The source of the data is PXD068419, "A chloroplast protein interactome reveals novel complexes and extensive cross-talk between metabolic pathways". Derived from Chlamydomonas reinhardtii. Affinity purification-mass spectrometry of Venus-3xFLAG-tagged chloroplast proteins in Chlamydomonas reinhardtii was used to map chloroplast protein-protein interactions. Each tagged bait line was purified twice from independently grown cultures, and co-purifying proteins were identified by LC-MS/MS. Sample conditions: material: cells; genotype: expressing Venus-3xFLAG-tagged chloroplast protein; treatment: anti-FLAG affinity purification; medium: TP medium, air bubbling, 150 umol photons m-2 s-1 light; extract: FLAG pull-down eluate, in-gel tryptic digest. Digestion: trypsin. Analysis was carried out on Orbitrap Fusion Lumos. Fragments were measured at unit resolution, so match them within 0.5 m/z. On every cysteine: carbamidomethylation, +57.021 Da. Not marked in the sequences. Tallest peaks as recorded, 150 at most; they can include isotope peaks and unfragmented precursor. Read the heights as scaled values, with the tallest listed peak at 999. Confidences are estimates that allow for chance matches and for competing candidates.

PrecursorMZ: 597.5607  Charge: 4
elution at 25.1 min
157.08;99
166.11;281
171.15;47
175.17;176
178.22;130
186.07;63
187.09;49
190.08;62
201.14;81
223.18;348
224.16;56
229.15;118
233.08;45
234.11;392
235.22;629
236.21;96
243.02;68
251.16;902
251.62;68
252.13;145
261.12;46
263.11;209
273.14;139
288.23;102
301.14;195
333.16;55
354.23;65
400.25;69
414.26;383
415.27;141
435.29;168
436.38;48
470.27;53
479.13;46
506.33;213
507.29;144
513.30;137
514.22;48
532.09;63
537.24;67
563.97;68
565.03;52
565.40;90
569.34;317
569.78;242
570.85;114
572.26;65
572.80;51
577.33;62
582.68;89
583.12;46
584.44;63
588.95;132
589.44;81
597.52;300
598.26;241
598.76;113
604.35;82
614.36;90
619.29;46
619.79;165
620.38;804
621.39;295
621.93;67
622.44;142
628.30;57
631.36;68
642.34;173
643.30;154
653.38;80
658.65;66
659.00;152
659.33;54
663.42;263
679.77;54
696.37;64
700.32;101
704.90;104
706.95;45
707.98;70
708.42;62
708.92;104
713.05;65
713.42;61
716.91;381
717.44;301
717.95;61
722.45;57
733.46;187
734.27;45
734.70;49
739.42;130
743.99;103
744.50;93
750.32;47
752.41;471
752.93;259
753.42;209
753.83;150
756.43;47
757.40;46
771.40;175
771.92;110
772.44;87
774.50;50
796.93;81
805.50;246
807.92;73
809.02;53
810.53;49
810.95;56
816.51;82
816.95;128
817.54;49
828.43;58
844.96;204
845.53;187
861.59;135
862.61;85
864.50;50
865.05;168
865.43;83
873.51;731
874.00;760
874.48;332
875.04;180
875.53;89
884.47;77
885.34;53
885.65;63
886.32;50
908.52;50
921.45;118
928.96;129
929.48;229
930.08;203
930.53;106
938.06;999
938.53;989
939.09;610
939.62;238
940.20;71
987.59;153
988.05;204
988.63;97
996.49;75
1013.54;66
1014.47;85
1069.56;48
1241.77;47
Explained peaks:
y1 175.17
y2 288.23
y3 435.29
y4 506.33
y5 620.38
y6 733.46
y7 861.59
y10 2+ 631.36
y12 2+ 716.91
y13 2+ 752.41
y14 2+ 816.51
y15 2+ 844.96
y16 2+ 873.51
y17 2+ 938.06
y18 2+ 987.59
b2 251.16
b3 414.26
b4 513.30
b5 642.34
b7 756.43
y1-H2O 157.08
a2 223.18
b3 isotope 415.27
y3 isotope 436.38
b4 isotope 514.22
y5 isotope 621.39
y6 isotope 734.27
y7 isotope 862.61
Top candidate: LHYVEGGQAGNREDKINAFIR
Confidence: high, 99%
PTMs: none
Error: -0.2 ppm
Share of listed intensity explained: 32%
Cleavages seen: 16 of 20
Source protein: 60S ribosomal protein L7 (CHLRE_12g537800v5, A0A2K3D598)
Protein positions: 216-236
Organism: Chlamydomonas reinhardtii